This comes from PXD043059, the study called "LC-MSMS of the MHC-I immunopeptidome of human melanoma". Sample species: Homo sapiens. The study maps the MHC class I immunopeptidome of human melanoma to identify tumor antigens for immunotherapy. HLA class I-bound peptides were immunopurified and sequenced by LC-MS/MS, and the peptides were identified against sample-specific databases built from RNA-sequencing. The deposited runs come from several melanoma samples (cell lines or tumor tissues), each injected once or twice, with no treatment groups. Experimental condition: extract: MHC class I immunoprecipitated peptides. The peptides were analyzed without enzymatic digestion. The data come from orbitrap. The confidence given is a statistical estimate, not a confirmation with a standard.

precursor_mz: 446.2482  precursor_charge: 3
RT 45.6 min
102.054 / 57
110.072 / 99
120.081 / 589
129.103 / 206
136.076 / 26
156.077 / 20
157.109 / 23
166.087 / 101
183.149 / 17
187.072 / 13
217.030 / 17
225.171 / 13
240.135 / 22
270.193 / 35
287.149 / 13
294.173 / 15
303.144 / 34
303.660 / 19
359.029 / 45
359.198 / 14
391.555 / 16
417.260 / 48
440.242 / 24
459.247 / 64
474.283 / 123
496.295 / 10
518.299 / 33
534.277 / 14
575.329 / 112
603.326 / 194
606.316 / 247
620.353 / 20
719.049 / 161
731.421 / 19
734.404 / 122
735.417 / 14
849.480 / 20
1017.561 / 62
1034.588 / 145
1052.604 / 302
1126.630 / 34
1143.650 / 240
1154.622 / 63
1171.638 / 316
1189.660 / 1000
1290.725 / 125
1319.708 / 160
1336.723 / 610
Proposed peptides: {"RLFGEKFRHF": 0.99}
Formula: C64H93N19O13
Error: +2.1 ppm
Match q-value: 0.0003
Source protein: Leukotriene A-4 hydrolase (LTA4H, P09960)
Species: Homo sapiens
Order taken from the database: R1-L2
Annotation: {"166.09": "y1", "303.14": "y2", "459.25": "y3", "606.32": "y4", "303.66": "y4^2+", "734.40": "y5", "534.28": "y8^2+", "270.19": "b2", "417.26": "b3", "474.28": "b4", "603.33": "b5", "731.42": "b6", "1034.59": "b8", "1171.64": "b9", "359.20": "y5-NH3^2+", "1017.56": "b8-NH3", "1154.62": "b9-NH3", "575.33": "a5", "1143.65": "a9", "440.24": "p-H2O^3+", "1336.72": "p", "187.07": "internal GE", "102.05": "imm(E)", "110.07": "imm(H)", "120.08": "imm(F)"}